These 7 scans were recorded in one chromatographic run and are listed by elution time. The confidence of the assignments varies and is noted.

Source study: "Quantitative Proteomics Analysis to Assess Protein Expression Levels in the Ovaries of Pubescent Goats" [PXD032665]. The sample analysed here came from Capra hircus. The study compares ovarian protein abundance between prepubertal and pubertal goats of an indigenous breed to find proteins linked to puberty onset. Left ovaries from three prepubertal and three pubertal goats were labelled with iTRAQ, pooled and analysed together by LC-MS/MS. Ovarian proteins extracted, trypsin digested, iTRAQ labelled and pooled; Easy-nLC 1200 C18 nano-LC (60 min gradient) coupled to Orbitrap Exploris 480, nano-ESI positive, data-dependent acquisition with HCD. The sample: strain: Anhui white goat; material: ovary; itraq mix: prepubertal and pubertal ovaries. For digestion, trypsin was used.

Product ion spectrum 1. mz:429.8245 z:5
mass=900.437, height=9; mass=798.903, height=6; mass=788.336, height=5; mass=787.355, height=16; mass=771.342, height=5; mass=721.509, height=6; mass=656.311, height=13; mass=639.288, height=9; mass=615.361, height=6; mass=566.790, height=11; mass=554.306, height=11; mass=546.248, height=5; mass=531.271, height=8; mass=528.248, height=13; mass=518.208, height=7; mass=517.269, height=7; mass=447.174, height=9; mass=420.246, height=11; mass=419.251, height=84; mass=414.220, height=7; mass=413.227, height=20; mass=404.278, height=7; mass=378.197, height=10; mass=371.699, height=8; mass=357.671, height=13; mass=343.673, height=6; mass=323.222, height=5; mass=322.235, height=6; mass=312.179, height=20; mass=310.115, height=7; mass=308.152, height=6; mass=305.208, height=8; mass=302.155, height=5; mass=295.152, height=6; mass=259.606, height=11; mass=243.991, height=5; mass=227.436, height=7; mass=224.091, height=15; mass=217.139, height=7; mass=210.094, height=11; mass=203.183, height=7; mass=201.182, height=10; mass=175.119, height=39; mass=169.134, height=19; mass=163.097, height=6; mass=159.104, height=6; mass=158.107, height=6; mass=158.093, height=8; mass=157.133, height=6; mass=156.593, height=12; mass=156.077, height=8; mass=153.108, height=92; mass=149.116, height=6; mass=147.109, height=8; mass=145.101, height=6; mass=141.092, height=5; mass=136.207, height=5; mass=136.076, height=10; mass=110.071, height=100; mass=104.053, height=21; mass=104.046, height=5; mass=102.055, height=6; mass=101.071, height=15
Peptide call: (itraq8)-NPVHN(deam)GHALLMQDTHR, 0.85
Marked peaks: 110.071 (imm. H); 419.251 (b1); 175.119 (y1); 104.053 (imm. M); 312.179 (y2); 413.227 (y3); 787.355 (y6); 101.071 (imm. Q); 528.248 (y4); 656.311 (y5); 156.593 (y2^2); 566.790 (b8^2); 378.197 (b8^3); 639.288 (y5-NH3); 447.174 (int HN(deam)GH); 900.437 (y7); 531.271 (b7^2); 158.093 (y1-NH3); 310.115 (int HN(deam)G); 295.152 (y2-NH3)

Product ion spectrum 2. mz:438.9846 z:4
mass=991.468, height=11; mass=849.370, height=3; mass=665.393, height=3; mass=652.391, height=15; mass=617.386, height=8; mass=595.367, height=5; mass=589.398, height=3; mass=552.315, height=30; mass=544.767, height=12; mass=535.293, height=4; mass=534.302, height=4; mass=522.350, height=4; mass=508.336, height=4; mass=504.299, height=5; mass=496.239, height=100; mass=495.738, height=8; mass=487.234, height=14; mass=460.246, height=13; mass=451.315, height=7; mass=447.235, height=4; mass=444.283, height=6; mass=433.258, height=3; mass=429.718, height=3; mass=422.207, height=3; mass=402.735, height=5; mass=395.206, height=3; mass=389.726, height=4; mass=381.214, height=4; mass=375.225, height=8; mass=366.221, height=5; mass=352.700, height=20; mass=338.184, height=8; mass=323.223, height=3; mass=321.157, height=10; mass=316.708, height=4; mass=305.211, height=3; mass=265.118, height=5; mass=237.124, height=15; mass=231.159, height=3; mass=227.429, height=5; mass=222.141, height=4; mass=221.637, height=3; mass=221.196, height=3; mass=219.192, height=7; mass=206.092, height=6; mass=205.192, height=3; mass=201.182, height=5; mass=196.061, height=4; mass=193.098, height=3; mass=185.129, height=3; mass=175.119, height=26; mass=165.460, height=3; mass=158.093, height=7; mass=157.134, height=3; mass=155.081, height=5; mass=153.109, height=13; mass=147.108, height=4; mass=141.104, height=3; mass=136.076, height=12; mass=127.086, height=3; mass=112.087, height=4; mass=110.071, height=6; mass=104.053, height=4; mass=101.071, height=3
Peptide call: (itraq8)-RQN(deam)GDDPLLTYR, 0.98
Marked peaks: 496.239 (b6^2); 552.315 (y4); 175.119 (y1); 352.700 (b3^2); 237.124 (int TY-CO); 487.234 (b6-H2O^2); 136.076 (imm. Y); 544.767 (b7^2); 991.468 (b6); 321.157 (y2-NH3); 338.184 (y2); 158.093 (y1-NH3); 265.118 (int TY); 534.302 (y4-H2O); 112.087 (imm. R-NH3); 381.214 (b4^2); 535.293 (y4-NH3); 231.159 (b1^2); 665.393 (y5); 422.207 (y3-NH3); 305.211 (tag ion); 429.718 (b5-H2O^2); 101.071 (imm. Q)

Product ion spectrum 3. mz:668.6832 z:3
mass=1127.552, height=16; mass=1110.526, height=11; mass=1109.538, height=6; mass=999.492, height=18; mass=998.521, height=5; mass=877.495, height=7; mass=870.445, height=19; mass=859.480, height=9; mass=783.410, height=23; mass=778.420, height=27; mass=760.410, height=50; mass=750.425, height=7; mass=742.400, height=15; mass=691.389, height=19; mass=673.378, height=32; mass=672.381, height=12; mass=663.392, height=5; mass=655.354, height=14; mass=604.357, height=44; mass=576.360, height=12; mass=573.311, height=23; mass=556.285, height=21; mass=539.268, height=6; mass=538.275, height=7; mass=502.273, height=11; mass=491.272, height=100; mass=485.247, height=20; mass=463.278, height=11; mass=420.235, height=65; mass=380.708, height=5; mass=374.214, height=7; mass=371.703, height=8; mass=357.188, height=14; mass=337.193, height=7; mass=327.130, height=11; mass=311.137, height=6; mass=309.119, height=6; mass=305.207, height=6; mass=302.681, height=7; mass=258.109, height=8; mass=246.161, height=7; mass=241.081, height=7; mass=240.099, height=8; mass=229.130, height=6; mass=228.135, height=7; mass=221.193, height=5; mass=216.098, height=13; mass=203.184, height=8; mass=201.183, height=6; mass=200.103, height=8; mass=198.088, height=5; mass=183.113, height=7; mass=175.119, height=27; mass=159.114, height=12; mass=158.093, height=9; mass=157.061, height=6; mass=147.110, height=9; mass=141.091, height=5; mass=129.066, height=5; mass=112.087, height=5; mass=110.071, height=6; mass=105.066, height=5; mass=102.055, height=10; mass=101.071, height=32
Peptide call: no reliable match

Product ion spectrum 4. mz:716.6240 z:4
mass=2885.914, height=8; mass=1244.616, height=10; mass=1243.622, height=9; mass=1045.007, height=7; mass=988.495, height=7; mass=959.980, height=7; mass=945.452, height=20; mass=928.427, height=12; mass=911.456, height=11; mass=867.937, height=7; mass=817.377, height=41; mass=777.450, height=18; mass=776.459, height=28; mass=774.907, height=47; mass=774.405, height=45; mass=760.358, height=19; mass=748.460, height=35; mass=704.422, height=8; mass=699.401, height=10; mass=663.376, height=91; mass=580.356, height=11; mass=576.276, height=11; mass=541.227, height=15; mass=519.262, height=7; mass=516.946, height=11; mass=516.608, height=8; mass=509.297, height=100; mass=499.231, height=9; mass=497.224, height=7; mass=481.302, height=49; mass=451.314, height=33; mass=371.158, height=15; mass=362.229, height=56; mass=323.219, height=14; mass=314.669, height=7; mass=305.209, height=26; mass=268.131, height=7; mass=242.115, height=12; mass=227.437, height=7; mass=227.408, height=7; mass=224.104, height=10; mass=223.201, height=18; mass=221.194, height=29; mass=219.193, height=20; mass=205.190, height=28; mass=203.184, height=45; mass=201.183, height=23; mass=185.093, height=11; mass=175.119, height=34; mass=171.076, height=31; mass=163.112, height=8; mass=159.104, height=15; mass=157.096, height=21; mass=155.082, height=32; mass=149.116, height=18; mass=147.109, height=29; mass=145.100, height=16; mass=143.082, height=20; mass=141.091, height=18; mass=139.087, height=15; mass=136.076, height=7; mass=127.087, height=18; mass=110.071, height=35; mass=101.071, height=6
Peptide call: (itraq8)-GFPGLP(ox)GPSGEP(ox)GK(itraq8)QGPSGASGER, 0.35
Marked peaks: 509.297 (b2); 663.376 (b4); 362.229 (b1); 481.302 (a2); 774.907 (y13^2 iso1); 774.405 (y13^2); 817.377 (y9); 748.460 (a5); 175.119 (y1); 776.459 (b5); 945.452 (y10); 760.358 (y8); 541.227 (int P(ox)GPSGE); 371.158 (int PSGE); 242.115 (int GPS); 928.427 (y10-NH3); 576.276 (y6); 516.946 (y13^3 iso1); 224.104 (int GPS-H2O); 1243.622 (b21-NH3^2); 516.608 (y13^3); 268.131 (int P(ox)GP); 519.262 (y5); 101.071 (imm. Q)

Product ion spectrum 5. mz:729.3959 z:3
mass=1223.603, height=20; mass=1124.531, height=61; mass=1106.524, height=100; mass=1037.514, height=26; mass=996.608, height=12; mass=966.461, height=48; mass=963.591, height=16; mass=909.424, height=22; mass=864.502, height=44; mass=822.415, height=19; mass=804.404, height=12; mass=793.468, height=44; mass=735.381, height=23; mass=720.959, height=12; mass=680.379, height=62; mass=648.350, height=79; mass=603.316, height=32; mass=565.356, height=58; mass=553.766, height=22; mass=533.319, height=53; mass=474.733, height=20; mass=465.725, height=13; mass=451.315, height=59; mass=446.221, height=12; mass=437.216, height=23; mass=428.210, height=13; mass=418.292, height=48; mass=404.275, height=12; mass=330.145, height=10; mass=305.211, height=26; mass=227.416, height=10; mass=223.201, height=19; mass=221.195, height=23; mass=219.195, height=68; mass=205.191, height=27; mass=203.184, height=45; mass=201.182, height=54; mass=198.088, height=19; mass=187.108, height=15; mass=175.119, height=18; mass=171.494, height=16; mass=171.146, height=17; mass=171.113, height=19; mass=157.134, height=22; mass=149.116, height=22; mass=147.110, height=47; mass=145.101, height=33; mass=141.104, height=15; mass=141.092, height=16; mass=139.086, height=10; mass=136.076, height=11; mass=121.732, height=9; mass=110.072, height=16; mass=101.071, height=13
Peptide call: (itraq8)-LDN(deam)SSSGASVVAIDNK(itraq8), 0.99
Marked peaks: 1106.524 (b9-H2O); 648.350 (b3); 680.379 (y3); 1124.531 (b9); 451.315 (y1); 565.356 (y2); 533.319 (b2); 966.461 (b7); 418.292 (b1); 864.502 (y5); 793.468 (y4); 1037.514 (b8); 305.211 (tag ion); 735.381 (b4); 909.424 (b6); 1223.603 (b10); 171.113 (int VA); 822.415 (b5); 963.591 (y6); 187.108 (int SV); 804.404 (b5-H2O)

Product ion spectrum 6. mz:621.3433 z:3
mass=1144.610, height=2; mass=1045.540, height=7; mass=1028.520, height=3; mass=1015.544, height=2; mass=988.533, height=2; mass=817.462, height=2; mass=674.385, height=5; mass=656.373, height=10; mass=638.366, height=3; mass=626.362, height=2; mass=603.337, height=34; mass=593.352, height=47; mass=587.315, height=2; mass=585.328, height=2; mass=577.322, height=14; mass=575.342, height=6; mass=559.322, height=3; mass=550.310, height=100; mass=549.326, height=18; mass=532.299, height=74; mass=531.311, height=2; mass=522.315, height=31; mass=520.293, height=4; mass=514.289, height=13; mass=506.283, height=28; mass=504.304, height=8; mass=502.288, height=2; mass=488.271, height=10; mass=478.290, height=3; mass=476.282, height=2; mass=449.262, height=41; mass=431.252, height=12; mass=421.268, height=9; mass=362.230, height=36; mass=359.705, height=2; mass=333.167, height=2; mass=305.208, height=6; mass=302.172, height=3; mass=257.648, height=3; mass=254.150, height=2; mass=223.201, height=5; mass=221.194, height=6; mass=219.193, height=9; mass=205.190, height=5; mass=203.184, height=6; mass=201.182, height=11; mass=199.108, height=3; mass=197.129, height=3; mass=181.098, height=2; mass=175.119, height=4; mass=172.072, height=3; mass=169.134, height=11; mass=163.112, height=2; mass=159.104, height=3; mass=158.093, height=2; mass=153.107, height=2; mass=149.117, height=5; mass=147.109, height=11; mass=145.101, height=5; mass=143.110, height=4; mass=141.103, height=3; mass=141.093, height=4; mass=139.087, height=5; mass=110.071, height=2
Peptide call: no confident match

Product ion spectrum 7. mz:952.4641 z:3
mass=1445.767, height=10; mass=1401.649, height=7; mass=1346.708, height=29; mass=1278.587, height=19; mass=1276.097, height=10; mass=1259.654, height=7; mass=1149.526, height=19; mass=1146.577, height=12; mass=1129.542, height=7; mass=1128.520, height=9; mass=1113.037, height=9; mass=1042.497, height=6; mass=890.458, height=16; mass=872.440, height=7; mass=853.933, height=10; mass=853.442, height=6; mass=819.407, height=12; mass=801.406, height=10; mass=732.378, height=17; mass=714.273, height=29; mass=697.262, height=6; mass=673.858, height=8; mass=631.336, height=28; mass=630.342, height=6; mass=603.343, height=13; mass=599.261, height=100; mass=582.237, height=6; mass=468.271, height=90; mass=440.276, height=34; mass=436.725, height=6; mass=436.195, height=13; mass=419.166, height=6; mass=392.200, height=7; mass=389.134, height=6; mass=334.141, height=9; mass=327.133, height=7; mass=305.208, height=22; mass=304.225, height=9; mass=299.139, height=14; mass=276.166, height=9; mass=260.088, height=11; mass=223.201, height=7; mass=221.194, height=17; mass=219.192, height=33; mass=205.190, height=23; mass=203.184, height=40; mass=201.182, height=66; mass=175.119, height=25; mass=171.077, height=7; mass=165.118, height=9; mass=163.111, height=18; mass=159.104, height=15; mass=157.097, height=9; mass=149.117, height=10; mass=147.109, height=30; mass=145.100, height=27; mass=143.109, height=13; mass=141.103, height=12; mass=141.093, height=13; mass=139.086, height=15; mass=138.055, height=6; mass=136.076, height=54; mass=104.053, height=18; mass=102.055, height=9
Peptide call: (itraq8)-YYTSASGDEMVSLK(itraq8)DYC(cam)TR as its M+1 isotope, 0.99
Marked peaks: 599.261 (y4); 468.271 (b1); 136.076 (imm. Y); 440.276 (a1); 1346.708 (y8); 714.273 (y5); 631.336 (b2); 175.119 (y1); 1149.526 (b8); 1278.587 (b9); 104.053 (imm. M); 732.378 (b3); 890.458 (b5); 603.343 (a2); 436.195 (y3); 1146.577 (y6); 819.407 (b4); 260.088 (int SGD); 1445.767 (y9); 801.406 (b4-H2O); 276.166 (y2); 102.055 (imm. E); 673.858 (y8^2); 1129.542 (y6-NH3); 1259.654 (y7); 872.440 (b5-H2O); 697.262 (y5-NH3); 582.237 (y4-NH3); 630.342 (y7^2); 853.442 (y11^2); 419.166 (y3-NH3)